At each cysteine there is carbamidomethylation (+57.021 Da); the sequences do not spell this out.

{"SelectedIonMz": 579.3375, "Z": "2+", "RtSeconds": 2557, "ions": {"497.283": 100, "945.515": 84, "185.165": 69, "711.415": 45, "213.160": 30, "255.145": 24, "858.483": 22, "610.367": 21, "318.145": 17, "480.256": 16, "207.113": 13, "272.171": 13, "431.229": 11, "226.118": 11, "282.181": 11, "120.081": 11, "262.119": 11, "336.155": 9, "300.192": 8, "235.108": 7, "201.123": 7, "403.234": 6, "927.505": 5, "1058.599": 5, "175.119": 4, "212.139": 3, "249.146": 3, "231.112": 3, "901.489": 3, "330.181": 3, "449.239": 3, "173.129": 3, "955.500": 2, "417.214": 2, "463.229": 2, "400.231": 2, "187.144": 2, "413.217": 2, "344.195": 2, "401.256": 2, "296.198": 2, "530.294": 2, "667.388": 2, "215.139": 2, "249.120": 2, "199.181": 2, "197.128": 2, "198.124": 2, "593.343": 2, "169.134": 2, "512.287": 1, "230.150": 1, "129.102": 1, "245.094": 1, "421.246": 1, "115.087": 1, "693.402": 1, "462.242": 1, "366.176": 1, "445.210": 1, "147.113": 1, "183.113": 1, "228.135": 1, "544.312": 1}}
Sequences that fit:
  VLSFTIPQPR [0.99]
Monoisotopic mass: 1156.6604 Da
Cleavages seen: 9 of 9
Order taken from the database: none
Interpreted peaks: 120.081 imm(F) | 173.129 internal LS-28 | 175.119 y1 | 183.113 internal LS-18 | 185.165 a2 | 187.144 internal TI-28 | 197.128 internal TI-18 | 198.124 internal PQ-28 | 201.123 internal LS | 207.113 internal SF-28 | 213.160 b2 | 215.139 internal TI | 226.118 internal PQ | 235.108 internal SF | 255.145 y2-17 | 272.171 y2 | 282.181 b3-18 | 300.192 b3 | 318.145 internal SFT-18 | 336.155 internal SFT | 400.231 y3 | 449.239 internal LSFT | 480.256 y4-17 | 497.283 y4 | 530.294 b5-18 | 593.343 y5-17 | 610.367 y5 | 693.402 y6-18 | 711.415 y6 | 858.483 y7 | 927.505 y8-18 | 945.515 y8 | 1058.599 y9

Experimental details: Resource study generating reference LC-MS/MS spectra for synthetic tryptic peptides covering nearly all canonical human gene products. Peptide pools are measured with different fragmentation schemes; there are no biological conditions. Sample conditions: run type: standard. Which fragmentation method? HCD. The sample consists of synthetic peptides.